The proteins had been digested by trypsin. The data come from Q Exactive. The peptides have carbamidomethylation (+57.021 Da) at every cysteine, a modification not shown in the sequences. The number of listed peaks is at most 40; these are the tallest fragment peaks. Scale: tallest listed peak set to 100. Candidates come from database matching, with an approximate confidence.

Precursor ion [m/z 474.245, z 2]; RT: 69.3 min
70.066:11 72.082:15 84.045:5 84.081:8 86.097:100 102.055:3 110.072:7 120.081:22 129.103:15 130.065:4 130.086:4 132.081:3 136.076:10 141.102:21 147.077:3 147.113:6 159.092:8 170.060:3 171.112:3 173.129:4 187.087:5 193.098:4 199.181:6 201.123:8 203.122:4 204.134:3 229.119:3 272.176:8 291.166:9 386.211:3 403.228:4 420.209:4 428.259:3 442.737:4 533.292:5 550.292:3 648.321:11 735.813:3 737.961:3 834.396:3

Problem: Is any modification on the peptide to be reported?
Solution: No.

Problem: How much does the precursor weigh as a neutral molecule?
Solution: The neutral mass is 946.475 Da, from (m/z − 1.00728) × 2.

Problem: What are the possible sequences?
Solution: LWDLESGK, confident

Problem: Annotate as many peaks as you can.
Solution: imm(E-H2O) at 84.045 | imm(K-NH3) at 84.081 | imm(L/I) at 86.097 | imm(E) at 102.055 | y(1)-H2O at 129.103 | y(1)-NH3 at 130.086 | y(1) at 147.113 | imm(W) at 159.092 | internal DL-CO at 201.123 | y(2) at 204.134 | internal DL at 229.119 | a(2) at 272.176 | y(3) at 291.166 | y(4) at 420.209 | y(5) at 533.292 | y(6) at 648.321 | y(7) at 834.396

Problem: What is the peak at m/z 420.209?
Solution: Ion y(4) is the peak at m/z 420.209: the last 4 residues (ESGK), charge 1+.

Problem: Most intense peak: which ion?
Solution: The ion observed at m/z 86.097 is imm(L/I). It represents the immonium ion of leucine or isoleucine.

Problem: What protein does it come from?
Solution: Superkiller complex protein 8 (skic8, A0A8C4NYY3), residues 110 to 117.

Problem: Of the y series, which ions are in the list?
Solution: y1, y2, y3, y4, y5, y6 and y7.